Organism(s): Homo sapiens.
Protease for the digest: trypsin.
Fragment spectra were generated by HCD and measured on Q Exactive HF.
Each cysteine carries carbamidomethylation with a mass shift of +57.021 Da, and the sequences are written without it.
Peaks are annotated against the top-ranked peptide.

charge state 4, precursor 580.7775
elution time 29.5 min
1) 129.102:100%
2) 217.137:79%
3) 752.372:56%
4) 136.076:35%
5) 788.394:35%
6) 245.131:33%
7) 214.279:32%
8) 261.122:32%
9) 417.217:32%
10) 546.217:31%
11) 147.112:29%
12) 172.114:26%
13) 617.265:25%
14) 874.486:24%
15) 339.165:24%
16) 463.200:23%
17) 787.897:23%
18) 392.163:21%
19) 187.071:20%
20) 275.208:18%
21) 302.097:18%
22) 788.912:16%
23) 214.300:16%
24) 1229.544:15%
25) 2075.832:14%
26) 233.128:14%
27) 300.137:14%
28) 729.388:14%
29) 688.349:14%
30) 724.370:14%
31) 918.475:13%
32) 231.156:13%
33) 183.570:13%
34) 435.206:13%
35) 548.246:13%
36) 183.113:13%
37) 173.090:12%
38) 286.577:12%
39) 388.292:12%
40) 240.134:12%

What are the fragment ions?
[(129.102, "y(1)-H2O"), (217.137, "a(2)"), (752.372, "y(13)^2+"), (788.394, "y(14)^2+ M+1"), (245.131, "b(2)"), (546.217, "b(5)"), (147.112, "y(1)"), (617.265, "b(6)"), (874.486, "y(7)"), (787.897, "y(14)^2+"), (275.208, "y(2)"), (302.097, "int(ADD)"), (688.349, "y(11)^2+"), (388.292, "y(3)")]

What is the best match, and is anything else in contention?
MLADDAEAGAEDEKEVEELKK
Match confidence: near certain
Other contenders: none

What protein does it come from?
Zinc finger CCCH domain-containing protein 4 (ZC3H4, Q9UPT8), residues 481 to 501.